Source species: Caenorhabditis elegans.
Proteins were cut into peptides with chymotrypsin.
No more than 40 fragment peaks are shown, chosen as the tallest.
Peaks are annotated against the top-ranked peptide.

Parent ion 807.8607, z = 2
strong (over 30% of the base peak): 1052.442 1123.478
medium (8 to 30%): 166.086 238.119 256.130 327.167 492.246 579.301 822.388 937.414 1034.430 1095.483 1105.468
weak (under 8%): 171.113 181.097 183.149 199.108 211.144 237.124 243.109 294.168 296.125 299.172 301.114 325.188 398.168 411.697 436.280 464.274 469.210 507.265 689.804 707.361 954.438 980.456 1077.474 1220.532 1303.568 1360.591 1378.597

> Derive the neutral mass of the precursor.
That works out to 1613.707 Da: (m/z − 1.00728) × 2.

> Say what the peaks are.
{"y1": 166.086, "internal GL": 171.113, "internal PT-H2O": 181.097, "internal PT": 199.108, "y2": 237.124, "internal PTG-H2O": 238.119, "internal PTG": 256.130, "b2": 294.168, "internal APTG": 327.167, "b7++": 411.697, "a4": 436.280, "b4": 464.274, "b8++": 469.210, "y5": 492.246, "b5": 579.301, "b13++": 689.804, "b6": 707.361, "b7": 822.388, "b8": 937.414, "b9-H2O": 1034.430, "b9": 1052.442, "a10": 1095.483, "b10-H2O": 1105.468, "b10": 1123.478, "b11": 1220.532, "b12-H2O": 1303.568, "b13-H2O": 1360.591, "b13": 1378.597}

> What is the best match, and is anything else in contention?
{"RHGLDQDDDAPTGAF": "almost certain"}

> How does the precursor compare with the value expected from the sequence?
From the calculated m/z, 807.8608, an error of -0.1 ppm follows.

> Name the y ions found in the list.
y1, y2 and y5.

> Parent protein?
Probable rRNA-processing protein EBP2 homolog (C18A3.3, Q09958), residues 244 to 258.

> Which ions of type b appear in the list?
b2, b4, b5, b6, b7, b8, b9, b10, b11 and b13.